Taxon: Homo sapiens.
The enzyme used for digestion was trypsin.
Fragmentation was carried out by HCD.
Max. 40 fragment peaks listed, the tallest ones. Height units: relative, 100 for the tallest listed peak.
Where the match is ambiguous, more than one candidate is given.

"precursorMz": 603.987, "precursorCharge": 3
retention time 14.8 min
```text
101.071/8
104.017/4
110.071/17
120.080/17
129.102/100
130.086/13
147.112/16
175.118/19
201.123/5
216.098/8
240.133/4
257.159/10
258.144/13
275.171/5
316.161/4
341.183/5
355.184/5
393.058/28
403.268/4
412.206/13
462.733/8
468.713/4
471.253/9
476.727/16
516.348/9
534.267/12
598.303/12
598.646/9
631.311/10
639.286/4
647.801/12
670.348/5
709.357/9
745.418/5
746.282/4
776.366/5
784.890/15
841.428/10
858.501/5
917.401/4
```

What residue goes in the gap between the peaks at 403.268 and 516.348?
Gap: 113.080 | Match: leucine or isoleucine (L/I) | Residue mass: 113.084

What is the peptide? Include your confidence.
{"KLNDTHNELNDIKQK": "99%"}

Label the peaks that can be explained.
101.071 imm Q
110.071 imm H
129.102 y1-H2O
130.086 y1-NH3
147.112 y1
257.159 y2-H2O
258.144 y2-NH3
275.171 y2
355.184 b6²⁺
403.268 y3
412.206 b7²⁺
471.253 b4
476.727 b8²⁺
516.348 y4
598.303 parent-NH3³⁺
639.286 b11-NH3²⁺
647.801 b11²⁺
670.348 y11²⁺
709.357 b6
745.418 y6
776.366 y13-NH3²⁺
784.890 y13²⁺
841.428 y14²⁺
858.501 y7

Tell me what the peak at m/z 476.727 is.
The signal at m/z 476.727 is annotated b8²⁺: the first 8 residues (KLNDTHNE), charge 2+.

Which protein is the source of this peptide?
Testis-specific gene 10 protein (TSGA10, Q9BZW7), residues 374 to 388.

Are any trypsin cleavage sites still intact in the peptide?
Cleavage did not occur after K1 and K13; the total is 2.